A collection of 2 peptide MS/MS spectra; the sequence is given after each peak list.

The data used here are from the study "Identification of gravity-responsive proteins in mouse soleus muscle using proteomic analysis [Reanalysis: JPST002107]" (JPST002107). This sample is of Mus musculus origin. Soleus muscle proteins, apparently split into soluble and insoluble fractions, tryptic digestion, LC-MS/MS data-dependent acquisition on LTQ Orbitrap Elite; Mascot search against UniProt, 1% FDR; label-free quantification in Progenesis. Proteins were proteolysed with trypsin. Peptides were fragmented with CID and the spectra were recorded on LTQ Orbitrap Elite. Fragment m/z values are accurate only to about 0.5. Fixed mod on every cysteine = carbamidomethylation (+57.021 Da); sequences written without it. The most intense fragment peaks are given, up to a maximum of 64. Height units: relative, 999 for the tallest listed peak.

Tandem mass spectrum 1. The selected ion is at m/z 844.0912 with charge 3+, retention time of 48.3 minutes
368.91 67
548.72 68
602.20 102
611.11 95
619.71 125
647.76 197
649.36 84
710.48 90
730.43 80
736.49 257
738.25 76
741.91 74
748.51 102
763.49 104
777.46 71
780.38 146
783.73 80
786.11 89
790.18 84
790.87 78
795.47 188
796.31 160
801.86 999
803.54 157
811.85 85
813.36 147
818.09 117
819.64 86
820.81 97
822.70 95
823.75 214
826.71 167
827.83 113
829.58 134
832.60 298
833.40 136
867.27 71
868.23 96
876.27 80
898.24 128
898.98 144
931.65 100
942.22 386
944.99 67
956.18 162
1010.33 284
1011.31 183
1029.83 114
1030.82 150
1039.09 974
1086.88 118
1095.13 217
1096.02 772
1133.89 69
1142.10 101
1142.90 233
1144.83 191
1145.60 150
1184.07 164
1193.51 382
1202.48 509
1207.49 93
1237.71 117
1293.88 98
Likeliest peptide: KNVLGHMQQGGSPTPFDRNFATK
Match probability: 0.90
What each peak is: y6++ (368.91); y9++ (548.72); b12++ (619.71); y11++ (647.76); b6 (649.36); y6 (736.49); b20+++ (738.25); b7-NH3 or y21+++ (763.49); b7 (780.38); y22+++ (801.86); y15++ (811.85); y16++ (876.27); b17++ (898.24); y18++ (1010.33); y20++ (1095.13); b21++ (1142.10); y21++ (1144.83); b12 (1237.71)

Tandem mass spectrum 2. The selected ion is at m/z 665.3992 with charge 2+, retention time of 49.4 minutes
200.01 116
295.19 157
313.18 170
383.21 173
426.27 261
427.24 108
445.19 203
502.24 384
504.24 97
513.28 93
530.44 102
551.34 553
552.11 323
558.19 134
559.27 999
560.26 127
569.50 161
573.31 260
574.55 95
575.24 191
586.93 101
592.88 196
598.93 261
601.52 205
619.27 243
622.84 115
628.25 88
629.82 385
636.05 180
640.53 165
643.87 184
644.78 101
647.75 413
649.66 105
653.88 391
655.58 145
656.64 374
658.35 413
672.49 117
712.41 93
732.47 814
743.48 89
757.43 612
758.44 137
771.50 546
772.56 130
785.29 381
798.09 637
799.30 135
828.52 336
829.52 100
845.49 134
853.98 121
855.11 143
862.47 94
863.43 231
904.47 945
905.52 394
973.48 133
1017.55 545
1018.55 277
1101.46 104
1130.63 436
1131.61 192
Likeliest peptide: AKIIFVVGGPGSGK
Match probability: 0.99
What each peak is: b2 (200.01); b3-H2O (295.19); b3 (313.18); b4 (426.27); y5 (445.19); y6 (502.24); y7 (559.27); y7 13C (560.26); b5 (573.31); y13++ (629.82); precursor-H2O++ (656.64); y8 (658.35); b6 (672.49); a7 (743.48); y9 (757.43); y9 13C (758.44); b7 (771.50); b7 13C (772.56); b8 (828.52); b8 13C (829.52); y10 (904.47); y10 13C (905.52); y11 (1017.55); y11 13C (1018.55); y12 (1130.63); y12 13C (1131.61)